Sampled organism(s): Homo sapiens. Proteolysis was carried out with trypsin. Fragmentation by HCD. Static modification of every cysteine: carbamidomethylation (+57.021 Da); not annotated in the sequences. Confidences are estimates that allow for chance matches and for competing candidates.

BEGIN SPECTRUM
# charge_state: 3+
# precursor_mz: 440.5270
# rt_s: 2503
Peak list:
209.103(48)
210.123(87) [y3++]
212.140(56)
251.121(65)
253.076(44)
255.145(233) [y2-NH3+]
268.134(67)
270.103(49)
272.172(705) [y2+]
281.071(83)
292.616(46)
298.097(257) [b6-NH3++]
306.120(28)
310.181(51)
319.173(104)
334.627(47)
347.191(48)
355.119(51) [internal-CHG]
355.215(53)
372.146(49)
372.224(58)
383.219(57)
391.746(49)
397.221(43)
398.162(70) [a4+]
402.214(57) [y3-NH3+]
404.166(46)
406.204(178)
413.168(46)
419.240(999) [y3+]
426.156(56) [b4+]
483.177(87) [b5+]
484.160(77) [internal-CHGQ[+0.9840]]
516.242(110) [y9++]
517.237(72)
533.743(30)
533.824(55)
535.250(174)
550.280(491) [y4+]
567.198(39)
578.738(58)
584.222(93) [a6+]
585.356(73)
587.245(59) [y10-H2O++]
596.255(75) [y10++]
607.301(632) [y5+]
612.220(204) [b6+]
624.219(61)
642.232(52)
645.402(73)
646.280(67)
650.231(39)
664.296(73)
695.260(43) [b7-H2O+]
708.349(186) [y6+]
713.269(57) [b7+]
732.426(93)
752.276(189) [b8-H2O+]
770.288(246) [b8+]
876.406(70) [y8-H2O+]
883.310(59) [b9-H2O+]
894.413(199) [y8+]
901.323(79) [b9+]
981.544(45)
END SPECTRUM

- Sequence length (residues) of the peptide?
  12 residues in total.

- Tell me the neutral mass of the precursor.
  1318.559 Da = 3 × (m/z − 1.00728).

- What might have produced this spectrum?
  GACHGQ[+0.9840]TGMFPR
ID confidence: high